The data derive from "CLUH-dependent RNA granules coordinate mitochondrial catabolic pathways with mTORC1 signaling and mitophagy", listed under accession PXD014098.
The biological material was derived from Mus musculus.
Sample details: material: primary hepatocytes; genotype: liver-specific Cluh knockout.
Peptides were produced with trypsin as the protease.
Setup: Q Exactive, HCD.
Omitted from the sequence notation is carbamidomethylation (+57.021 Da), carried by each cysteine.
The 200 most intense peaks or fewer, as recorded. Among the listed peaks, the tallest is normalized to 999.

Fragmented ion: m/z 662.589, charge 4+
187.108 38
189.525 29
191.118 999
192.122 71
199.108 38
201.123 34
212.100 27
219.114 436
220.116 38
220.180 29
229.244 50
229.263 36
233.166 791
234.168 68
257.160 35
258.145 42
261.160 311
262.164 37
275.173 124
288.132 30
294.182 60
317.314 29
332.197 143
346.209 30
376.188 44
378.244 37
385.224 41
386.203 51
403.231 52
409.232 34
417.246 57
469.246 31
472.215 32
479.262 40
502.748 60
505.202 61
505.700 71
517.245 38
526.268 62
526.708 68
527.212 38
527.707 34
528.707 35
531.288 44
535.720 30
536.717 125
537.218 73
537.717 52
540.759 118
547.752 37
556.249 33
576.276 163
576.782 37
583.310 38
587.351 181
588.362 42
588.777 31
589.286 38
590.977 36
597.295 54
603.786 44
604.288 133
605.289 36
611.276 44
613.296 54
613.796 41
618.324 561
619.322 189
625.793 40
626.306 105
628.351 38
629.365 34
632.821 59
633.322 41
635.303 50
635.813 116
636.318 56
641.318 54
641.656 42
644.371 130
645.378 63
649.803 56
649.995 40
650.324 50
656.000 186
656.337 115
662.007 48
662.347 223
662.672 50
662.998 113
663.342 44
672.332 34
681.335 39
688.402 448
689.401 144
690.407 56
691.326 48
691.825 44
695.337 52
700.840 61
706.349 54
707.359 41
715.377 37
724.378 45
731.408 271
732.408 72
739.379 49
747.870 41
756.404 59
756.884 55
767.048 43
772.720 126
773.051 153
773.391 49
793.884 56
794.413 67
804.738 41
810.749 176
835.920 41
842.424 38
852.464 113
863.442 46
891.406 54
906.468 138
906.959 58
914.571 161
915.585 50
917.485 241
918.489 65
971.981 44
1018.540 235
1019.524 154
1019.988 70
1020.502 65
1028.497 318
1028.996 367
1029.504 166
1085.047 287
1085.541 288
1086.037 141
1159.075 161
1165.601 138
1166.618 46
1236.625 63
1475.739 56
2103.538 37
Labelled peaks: 275.17 y2, 403.23 y3, 531.29 y4, 618.32 y5, 731.41 y6, 917.49 y7, 1018.54 y8, 1165.60 y9, 583.31 y9++, 1236.63 y10, 794.41 y13++, 906.47 y15++, 1028.50 y17++, 1085.05 y18++, 772.72 y19+++, 219.11 b2, 332.20 b3, 479.26 b4, 706.35 b12++, 257.16 y2-H2O, 258.15 y2-NH3, 386.20 y3-NH3, 1019.99 y17-NH3++, 191.12 a2, 201.12 int(LS), 233.17 int(FI-CO), 261.16 int(FI), 376.19 int(FID), 472.22 int(SQQQ), 192.12 a2 iso1, 220.12 b2 iso1, 234.17 int(FI-CO) iso1, 262.16 int(FI) iso1, 619.32 y5 iso1, 732.41 y6 iso1, 773.05 y19+++ iso1, 773.39 y19+++ iso2, 918.49 y7 iso1, 1029.00 y17++ iso1, 1029.50 y17++ iso2, 1085.54 y18++ iso1, 1086.04 y18++ iso2
Rank 1: AFIFIDESHITHAFTWLSQQQK (high)
Modified residues: none | Chemical formula: C124H179N31O34 | Backbone bonds with an ion: 15 of 21 | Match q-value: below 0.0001 | Protein: Murinoglobulin-2 (Mug2, P28666) | Organism: Mus musculus | Precursor neutral mass: 2646.327 Da | Stretches of unproven order: A1-F2, D6-E7, S8-H9, I10-H12, Q21-K22